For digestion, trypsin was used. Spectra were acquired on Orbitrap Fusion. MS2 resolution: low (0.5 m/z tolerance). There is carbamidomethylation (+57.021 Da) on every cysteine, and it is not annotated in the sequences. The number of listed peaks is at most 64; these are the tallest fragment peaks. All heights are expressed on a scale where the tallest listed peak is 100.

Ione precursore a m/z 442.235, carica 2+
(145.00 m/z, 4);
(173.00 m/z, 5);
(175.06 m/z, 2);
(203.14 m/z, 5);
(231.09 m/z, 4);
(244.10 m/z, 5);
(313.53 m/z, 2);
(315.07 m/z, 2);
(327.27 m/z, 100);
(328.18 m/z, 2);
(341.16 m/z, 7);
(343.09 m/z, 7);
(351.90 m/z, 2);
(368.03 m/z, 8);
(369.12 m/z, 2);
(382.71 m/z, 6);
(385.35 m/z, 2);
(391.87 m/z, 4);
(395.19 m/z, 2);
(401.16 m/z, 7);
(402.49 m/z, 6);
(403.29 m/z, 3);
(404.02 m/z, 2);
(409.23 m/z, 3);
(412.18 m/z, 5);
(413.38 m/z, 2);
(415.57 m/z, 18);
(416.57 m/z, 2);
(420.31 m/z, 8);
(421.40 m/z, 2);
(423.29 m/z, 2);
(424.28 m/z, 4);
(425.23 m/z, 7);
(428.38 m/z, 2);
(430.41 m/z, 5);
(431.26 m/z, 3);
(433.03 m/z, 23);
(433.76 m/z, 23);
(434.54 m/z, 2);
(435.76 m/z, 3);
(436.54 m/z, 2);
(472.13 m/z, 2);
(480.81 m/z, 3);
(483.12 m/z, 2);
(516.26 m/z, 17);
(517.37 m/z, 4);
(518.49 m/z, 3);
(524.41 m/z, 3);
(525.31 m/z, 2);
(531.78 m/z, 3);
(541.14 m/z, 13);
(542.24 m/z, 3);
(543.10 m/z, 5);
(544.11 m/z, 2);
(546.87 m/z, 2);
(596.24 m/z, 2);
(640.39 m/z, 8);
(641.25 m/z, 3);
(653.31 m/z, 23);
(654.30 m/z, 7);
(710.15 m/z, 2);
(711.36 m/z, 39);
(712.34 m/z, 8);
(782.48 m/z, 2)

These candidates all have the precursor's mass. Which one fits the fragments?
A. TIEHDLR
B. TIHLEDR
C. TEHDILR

C.

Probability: 99%
Fragment annotation: 175.06 = y1, 401.16 = y3, 516.26 = y4, 653.31 = y5, 327.27 = y5 2+, 231.09 = b2, 368.03 = b3, 483.12 = b4, 596.24 = b5, 203.14 = a2, 433.03 = precursor-H2O 2+, 369.12 = b3 M+1, 517.37 = y4 M+1, 654.30 = y5 M+1